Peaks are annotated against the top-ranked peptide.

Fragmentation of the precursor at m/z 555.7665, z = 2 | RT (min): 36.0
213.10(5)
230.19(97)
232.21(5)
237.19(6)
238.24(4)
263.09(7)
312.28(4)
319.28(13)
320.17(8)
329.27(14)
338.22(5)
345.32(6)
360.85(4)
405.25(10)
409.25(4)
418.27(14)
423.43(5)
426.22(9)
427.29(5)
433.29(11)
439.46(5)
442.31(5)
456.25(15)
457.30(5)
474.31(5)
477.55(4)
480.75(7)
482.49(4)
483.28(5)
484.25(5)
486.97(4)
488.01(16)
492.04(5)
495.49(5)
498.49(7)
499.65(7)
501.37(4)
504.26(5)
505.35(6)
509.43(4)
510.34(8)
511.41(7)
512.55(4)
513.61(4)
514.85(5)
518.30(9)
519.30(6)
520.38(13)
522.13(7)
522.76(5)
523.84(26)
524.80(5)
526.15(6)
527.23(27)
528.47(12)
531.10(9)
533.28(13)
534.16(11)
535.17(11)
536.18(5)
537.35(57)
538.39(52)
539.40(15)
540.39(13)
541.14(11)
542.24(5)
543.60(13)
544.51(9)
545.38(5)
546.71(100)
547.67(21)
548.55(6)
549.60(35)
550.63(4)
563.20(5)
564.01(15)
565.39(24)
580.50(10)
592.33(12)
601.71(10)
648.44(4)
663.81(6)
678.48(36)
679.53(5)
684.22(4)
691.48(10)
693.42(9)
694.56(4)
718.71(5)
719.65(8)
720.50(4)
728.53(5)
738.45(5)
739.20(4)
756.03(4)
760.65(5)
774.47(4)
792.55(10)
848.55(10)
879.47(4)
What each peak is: 232.21 [y2+] | 319.28 [y3+] | 418.27 [y4+] | 565.39 [y5+] | 678.48 [y6+] | 848.55 [y8+] | 263.09 [b2+] | 433.29 [b4+] | 693.42 [b6+] | 792.55 [b7+] | 879.47 [b8+] | 405.25 [a4+] | 546.71 [prec-H2O++] | 679.53 [y6+ iso1] | 694.56 [b6+ iso1]
Call: M[Oxidation]DGLLM[Oxidation]VSGR
Match confidence: 99%
Other candidates: none in contention
Modified residues: oxidation on M1 and oxidation on M6 | Protein match: Disco-interacting protein 2 homolog B (Dip2b, Q3UH60) | Organism: Mus musculus | Residues the ladder does not order: M1-D2, G3-L4, G9-R10

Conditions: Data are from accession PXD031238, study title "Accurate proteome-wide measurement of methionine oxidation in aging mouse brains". The specimen is from Mus musculus. Conditions of this sample: strain: C57BL/6; material: brain cortex. Protease: trypsin. Fragmentation: CID; instrument: Orbitrap Fusion Lumos. Fragment masses are of low resolution, good to about 0.5 m/z.